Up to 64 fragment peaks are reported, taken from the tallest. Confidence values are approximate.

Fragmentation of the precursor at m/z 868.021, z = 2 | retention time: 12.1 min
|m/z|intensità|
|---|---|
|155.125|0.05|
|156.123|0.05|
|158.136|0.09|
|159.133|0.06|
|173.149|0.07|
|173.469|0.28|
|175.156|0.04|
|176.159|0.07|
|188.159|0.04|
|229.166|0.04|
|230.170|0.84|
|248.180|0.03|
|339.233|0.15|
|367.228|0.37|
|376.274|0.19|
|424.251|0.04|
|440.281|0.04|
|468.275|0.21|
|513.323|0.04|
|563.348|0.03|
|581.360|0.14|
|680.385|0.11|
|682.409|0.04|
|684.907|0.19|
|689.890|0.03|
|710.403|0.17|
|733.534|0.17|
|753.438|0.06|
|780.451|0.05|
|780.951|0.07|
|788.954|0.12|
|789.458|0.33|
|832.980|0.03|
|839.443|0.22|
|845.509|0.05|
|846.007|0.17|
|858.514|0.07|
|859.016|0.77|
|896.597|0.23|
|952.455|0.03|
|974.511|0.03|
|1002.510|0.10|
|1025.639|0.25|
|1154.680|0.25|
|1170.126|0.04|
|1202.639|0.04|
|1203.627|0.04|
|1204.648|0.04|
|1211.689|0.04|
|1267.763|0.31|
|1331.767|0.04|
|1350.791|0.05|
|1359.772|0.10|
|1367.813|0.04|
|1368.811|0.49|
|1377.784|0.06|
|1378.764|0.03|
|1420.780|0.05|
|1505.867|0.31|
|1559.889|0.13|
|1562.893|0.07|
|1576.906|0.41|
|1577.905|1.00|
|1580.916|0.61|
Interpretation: [+229.1629]-HTLEEYK[+229.1629]K[+229.1629]
Estimated confidence: 0.99
Formula: C71[13C]12H134N15[15N]3O21; Calculated mass: 1734.0285 Da; Bond coverage: 7 of 7; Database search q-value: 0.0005; From protein: Rho GDP-dissociation inhibitor-like protein (CTHT_0036910, G0S7N0); Location: 24-31
Ion assignments:
m/z 230.170: cleaved tag
m/z 339.233: a1
m/z 367.228: b1
m/z 376.274: y1
m/z 440.281: a2
m/z 468.275: b2
m/z 513.323: y4(2+)
m/z 563.348: b3-H2O
m/z 581.360: b3
m/z 680.385: b7(2+)
m/z 682.409: a4
m/z 684.907: y7(2+)
m/z 710.403: b4
m/z 733.534: y2
m/z 839.443: b5
m/z 859.016: prec-H2O(2+)
m/z 896.597: y3
m/z 974.511: a6
m/z 1002.510: b6
m/z 1025.639: y4
m/z 1154.680: y5
m/z 1267.763: y6
m/z 1331.767: a7
m/z 1350.791: y7-H2O
m/z 1359.772: b7
m/z 1368.811: y7

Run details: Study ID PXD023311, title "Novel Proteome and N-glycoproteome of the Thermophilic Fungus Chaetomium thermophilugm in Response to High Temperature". Sampled organism(s): Thermochaetoides thermophila. The sample: strain: CGMCC 3.17990; material: mycelium; medium: CCM medium; time: 3 days growth; temperature: 30, 50 and 55 °C mixed in one TMT set; fraction: 5. enzyme=trypsin. Instrument and fragmentation method: Q Exactive Plus, HCD.